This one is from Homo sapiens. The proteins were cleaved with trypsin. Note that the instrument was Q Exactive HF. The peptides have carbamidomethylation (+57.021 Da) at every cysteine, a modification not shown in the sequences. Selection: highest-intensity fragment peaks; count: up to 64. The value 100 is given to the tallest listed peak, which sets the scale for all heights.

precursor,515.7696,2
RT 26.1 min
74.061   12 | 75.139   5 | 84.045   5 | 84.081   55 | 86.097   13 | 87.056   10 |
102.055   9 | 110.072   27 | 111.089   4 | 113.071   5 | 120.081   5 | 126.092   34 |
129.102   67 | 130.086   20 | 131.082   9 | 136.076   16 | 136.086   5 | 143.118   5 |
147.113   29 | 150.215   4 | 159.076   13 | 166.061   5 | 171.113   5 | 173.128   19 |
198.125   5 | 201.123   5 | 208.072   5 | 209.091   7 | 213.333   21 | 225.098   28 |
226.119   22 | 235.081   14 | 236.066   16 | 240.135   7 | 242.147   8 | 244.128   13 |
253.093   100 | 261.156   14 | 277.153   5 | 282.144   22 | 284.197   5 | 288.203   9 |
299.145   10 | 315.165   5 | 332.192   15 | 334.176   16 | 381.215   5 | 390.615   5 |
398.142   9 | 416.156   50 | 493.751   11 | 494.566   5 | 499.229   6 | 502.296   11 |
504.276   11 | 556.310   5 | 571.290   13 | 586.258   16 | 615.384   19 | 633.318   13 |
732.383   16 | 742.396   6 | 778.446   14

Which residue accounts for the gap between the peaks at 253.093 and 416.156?
For a gap of 163.063, the match is tyrosine (Y), with residue mass 163.063.

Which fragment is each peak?
84.08 imm K-NH3 | 86.10 imm L/I | 87.06 imm N | 110.07 imm H | 129.10 y1-H2O | 130.09 y1-NH3 | 136.08 imm Y | 143.12 int LG-CO | 147.11 y1 | 171.11 int LG | 225.10 a2 | 235.08 b2-H2O | 242.15 int GLA | 244.13 y2-NH3 | 253.09 b2 | 261.16 y2 | 277.15 int YL | 284.20 int LGL | 315.17 y3-NH3 | 332.19 y3 | 334.18 int YLG | 381.22 y7-NH3 2+ | 398.14 b3-H2O | 416.16 b3 | 502.30 y5 | 586.26 b5 | 615.38 y6 | 778.45 y7

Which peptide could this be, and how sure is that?
DHYLGLANK (confidence 99%)

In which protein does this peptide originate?
Reticulon-4 (RTN4, Q9NQC3), residues 1163 to 1171.

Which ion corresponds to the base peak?
The ion b2 gives the peak at m/z 253.093; it corresponds to the first 2 residues (DH), charge 1+.